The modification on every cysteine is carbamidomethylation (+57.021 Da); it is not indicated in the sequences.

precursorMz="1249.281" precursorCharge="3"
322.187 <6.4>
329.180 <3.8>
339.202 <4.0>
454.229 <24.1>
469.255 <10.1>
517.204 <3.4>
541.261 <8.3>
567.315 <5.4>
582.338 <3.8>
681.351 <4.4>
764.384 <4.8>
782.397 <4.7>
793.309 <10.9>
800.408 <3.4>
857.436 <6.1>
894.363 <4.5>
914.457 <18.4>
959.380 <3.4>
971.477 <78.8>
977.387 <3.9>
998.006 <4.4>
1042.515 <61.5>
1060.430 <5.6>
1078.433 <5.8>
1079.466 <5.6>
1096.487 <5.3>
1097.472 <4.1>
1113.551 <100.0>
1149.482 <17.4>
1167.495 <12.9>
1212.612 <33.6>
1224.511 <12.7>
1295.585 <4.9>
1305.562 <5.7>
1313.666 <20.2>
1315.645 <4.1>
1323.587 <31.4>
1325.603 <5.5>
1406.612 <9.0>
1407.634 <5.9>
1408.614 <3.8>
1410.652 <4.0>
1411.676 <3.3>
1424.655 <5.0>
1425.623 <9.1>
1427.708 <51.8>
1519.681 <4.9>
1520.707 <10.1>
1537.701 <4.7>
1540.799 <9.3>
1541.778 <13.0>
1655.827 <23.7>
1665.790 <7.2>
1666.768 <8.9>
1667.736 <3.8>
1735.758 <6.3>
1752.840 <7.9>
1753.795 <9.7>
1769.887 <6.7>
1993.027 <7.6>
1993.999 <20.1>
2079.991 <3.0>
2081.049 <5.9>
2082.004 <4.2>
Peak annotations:
322.187: y2
329.180: internal-IQS
339.202: internal-PQL
454.229: internal-PQLD
469.255: y3
517.204: b4
567.315: internal-PQLDI
582.338: y4
782.397: y6-H2O
793.309: b6
800.408: y6
857.436: y7
894.363: b7
914.457: y8
971.477: y9
1042.515: y10
1113.551: y11
1149.482: b10-H2O
1167.495: b10
1212.612: y12
1224.511: b11
1295.585: a12
1305.562: b12-H2O
1313.666: y13
1323.587: b12
1406.612: b13-H2O
1427.708: y14
1537.701: b14
1540.799: y15
1541.778: y30 2+
1655.827: y16
1665.790: b15
1993.999: y19
2081.049: y20
Proposed peptide: YDHTFETTTAGVTIQSPQLDINTVAAGGGSMLFFR
Estimated confidence: 99%
Share of listed intensity explained: 79%
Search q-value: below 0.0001
Protein match: 5-oxoprolinase (SMACR_03136, A0A8S8ZXX1)
Position in protein: 360-394
Taxon: Sordaria macrospora
Neutral mass: 3744.821 Da
Stretches of unproven order: Y1-T4, T8-A10, T13-I14, P17-L19, S30-M31, F34-R35

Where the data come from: The origin of the sample is Sordaria macrospora. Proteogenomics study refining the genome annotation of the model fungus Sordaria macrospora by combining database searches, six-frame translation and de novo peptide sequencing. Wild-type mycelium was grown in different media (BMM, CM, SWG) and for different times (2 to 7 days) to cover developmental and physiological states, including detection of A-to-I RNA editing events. Digestion enzyme: trypsin.